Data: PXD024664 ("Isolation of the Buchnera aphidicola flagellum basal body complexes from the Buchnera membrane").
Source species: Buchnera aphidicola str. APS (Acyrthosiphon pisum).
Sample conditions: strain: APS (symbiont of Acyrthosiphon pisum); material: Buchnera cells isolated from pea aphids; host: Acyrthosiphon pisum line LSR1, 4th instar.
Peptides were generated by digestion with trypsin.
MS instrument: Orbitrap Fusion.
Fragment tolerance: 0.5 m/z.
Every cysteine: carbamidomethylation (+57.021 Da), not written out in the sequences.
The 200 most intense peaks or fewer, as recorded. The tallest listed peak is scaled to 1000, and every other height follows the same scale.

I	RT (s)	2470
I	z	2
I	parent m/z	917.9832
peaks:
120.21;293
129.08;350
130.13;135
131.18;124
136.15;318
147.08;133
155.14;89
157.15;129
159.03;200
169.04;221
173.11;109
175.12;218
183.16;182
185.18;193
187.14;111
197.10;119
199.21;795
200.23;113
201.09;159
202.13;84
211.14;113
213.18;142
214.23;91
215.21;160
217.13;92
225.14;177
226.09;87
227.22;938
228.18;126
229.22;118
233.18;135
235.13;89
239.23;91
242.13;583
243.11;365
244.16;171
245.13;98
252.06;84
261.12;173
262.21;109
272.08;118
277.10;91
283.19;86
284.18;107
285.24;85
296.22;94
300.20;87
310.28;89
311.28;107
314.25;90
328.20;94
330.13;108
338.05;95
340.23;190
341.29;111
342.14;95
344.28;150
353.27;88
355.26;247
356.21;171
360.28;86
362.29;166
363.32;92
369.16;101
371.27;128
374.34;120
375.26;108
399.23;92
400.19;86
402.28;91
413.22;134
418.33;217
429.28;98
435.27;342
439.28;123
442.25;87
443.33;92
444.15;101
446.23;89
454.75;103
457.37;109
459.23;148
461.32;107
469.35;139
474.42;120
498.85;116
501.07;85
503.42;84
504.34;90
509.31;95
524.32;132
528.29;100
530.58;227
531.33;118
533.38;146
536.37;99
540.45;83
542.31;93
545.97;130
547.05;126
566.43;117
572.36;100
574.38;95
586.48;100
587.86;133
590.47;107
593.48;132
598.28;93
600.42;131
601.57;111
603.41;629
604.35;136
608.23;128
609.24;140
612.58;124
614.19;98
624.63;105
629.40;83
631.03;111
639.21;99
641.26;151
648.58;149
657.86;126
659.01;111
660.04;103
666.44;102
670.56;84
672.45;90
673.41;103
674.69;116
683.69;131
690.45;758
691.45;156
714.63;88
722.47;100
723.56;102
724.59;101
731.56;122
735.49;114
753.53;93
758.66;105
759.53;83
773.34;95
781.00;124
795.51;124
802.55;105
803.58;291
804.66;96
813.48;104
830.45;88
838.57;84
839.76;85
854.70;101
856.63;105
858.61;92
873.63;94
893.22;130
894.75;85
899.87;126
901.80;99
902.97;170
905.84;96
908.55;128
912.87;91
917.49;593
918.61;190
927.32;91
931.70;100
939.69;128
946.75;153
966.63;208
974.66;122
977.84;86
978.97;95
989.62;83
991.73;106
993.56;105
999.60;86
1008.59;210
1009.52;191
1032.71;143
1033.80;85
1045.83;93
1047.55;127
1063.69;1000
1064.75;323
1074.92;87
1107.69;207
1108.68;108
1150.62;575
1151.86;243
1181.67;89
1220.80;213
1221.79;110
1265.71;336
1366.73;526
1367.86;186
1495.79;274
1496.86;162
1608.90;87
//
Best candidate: LLIETDSPYLSPAPYR, probability 99%
Mods: none
Matched intensity: 29%
Cleavages seen: 12 of 15
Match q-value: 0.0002
Observed mass: 1833.952 Da
Fragment annotation: 136.15 [imm(Y)] | 157.15 [y1-H2O] | 175.12 [y1] | 199.21 [a2] | 227.22 [b2] | 418.33 [y3-NH3] | 435.27 [y3] | 469.35 [b4] | 603.41 [y5] | 604.35 [y5 iso1] | 672.45 [y6-H2O] | 673.41 [y6-NH3] | 690.45 [y6] | 691.45 [y6 iso1] | 803.58 [y7] | 804.66 [y7 iso1] | 966.63 [y8] | 1063.69 [y9] | 1064.75 [y9 iso1] | 1150.62 [y10] | 1265.71 [y11] | 1366.73 [y12] | 1367.86 [y12 iso1] | 1495.79 [y13] | 1496.86 [y13 iso1] | 1608.90 [y14]